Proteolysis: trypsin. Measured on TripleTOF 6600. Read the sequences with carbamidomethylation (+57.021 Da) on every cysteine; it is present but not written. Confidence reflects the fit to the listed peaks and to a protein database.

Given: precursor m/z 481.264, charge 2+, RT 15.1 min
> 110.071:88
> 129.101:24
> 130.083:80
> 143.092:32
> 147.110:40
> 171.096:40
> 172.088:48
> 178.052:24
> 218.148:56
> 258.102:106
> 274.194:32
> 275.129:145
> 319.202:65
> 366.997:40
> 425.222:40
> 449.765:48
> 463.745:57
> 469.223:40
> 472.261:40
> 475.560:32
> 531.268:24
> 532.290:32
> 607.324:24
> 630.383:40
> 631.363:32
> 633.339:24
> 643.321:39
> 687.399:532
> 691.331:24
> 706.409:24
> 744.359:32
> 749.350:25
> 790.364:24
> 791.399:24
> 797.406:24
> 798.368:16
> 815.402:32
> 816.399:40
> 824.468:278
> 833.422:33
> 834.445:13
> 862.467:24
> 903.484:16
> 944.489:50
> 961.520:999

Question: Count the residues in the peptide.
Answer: 9 residues.

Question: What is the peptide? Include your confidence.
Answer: HHGPTITAK
How sure: 0.99

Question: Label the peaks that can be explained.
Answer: 961.520 precursor, 687.399 y7, 824.468 y8, 275.129 b2, 110.071 immonium H, 130.083 y1-NH3, 319.202 y3, 218.148 y2, 147.110 y1, 472.261 precursor-H2O(2+), 630.383 y6, 643.321 b6, 815.402 b8, 797.406 b8-H2O, 129.101 y1-H2O

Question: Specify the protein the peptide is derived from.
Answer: Protein AMBP (AMBP, P02760, Homo sapiens), residues 141 to 149.